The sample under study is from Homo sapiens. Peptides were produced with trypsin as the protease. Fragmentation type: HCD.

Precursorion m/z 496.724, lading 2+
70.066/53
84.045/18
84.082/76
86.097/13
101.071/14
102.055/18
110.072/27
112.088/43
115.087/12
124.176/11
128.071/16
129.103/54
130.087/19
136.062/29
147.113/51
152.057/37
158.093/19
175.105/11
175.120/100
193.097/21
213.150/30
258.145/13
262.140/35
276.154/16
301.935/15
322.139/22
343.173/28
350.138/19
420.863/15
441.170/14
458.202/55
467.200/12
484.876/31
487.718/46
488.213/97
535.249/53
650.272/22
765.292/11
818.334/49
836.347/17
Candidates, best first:
1. RADDTSGDR	99%
PTMs: none
Elemental formula: C36H61N15O18
Calculated mass: 991.4319 Da
Explained intensity: 45%
Bond coverage: 5 of 8
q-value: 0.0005
Organism: Homo sapiens
Neutral mass: 991.433 Da
Residues the ladder does not order: T5-D8
Matched peaks:
- imm. R-17, 112.09
- y1-17, 158.09
- y1, 175.12
- b3, 343.17
- b4-17, 441.17
- b4, 458.20
- precursor-18^2+, 487.72
- precursor-17^2+, 488.21
- y5, 535.25
- y6, 650.27
- y7, 765.29
- b8, 818.33
- y8, 836.35